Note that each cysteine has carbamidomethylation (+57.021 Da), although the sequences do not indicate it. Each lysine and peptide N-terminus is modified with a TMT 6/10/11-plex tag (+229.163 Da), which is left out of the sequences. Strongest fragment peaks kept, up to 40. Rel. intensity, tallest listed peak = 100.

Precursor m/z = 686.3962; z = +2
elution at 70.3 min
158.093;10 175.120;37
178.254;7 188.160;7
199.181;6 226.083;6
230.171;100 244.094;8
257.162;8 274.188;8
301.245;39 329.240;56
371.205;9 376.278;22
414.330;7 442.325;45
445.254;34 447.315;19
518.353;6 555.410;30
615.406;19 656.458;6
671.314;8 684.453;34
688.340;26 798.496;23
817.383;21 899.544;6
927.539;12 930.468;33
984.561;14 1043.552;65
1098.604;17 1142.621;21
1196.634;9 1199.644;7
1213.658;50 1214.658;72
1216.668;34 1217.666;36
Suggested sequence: VIIENEGNVR
Confidence: 0.99
Also possible: none found
Modifications: only the fixed ones
Formula: C56[13C]4H103N16[15N]O19
Share of listed intensity explained: 68%
Termini: one end was not made by the enzyme
Ion assignments:
y1-NH3 158.093
y1 175.120
internal-EN-H2O 226.083
whole tag 230.171
internal-EN 244.094
y2-NH3 257.162
y2 274.188
a1 301.245
b1 329.240
y3-NH3 371.205
a2 414.330
b2 442.325
y4 445.254
b3 555.410
a4 656.458
y6-NH3 671.314
b4 684.453
y6 688.340
b5 798.496
y7 817.383
a6 899.544
b6 927.539
y8 930.468
b7 984.561
y9 1043.552
b8 1098.604

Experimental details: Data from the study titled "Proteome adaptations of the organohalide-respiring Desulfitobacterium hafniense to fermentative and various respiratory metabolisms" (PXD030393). This one is from Desulfitobacterium hafniense DCB-2. Sample conditions: strain: DCB-2; material: cells; extract: OFF-Gel peptide fraction; fraction: 02. The sample was digested using trypsin. MS instrument: Orbitrap Fusion Lumos | fragmentation: HCD.